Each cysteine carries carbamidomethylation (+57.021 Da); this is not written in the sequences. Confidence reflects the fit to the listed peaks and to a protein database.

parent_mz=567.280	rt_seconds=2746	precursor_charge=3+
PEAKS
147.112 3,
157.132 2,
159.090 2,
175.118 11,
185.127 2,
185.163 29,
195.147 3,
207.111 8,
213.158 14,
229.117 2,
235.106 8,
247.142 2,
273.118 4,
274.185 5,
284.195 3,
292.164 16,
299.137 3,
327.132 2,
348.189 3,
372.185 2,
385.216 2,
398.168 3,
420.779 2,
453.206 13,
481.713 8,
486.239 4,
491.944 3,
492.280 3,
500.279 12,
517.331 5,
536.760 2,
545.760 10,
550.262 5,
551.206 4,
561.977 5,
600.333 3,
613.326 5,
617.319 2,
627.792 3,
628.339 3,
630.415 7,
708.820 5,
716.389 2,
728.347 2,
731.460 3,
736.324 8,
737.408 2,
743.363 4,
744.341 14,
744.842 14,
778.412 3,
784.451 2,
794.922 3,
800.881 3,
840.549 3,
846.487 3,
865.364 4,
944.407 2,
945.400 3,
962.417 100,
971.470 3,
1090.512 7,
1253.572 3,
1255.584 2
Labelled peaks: nothing assigned
Assignment: none found
Precursor neutral mass: 1698.818 Da

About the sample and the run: The proteins were cleaved with trypsin. The mass spectrometer used was Orbitrap Fusion Lumos, with HCD as the fragmentation method.